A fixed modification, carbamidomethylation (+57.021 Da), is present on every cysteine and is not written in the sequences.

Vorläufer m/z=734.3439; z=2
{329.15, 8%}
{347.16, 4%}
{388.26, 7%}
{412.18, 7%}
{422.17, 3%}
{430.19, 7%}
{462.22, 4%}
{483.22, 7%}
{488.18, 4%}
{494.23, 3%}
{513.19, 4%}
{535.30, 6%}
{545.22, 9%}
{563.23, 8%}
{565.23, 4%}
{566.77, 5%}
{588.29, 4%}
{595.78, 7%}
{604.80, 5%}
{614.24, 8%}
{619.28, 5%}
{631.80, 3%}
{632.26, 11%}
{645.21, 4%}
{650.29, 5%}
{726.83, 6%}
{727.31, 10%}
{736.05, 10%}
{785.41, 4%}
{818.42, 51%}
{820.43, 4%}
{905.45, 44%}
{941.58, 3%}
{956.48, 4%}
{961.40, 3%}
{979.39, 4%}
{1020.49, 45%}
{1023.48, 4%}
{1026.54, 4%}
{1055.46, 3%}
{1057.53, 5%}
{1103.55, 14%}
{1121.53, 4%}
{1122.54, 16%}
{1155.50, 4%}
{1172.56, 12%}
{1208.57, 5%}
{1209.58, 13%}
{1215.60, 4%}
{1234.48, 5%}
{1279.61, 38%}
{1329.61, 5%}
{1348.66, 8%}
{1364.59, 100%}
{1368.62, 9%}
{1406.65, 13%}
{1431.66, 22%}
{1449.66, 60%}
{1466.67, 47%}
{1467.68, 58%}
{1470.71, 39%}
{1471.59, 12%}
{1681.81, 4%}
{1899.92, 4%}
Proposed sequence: TSASTDSPWM(+15.99)GLAK
Probability: 0.99
Alternative assignments: none close
Calculated mass: 1466.6711 Da; Error: +1.4 ppm; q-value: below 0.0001
Matched peaks:
| m/z | ion |
|---|---|
| 329.15 | b4-H2O |
| 347.16 | b4 |
| 388.26 | y4 |
| 430.19 | b5-H2O |
| 535.30 | y5 |
| 545.22 | b6-H2O |
| 563.23 | b6 |
| 595.78 | y11-H2O++ |
| 604.80 | y11++ |
| 631.80 | y12-NH3++ |
| 632.26 | b7-H2O |
| 818.42 | y7 |
| 905.45 | y8 |
| 956.48 | y9-CH4SO |
| 1020.49 | y9 |
| 1121.53 | y10 |
| 1208.57 | y11 |
| 1215.60 | y12-CH4SO |
| 1279.61 | y12 |
| 1467.68 | precursor |

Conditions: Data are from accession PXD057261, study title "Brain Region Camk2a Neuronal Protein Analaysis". Species sampled: Mus musculus. Conditions of this sample: extract: BONCAT-labelled protein enrichment (DBCO beads). For digestion, trypsin was used. Run on timsTOF Pro.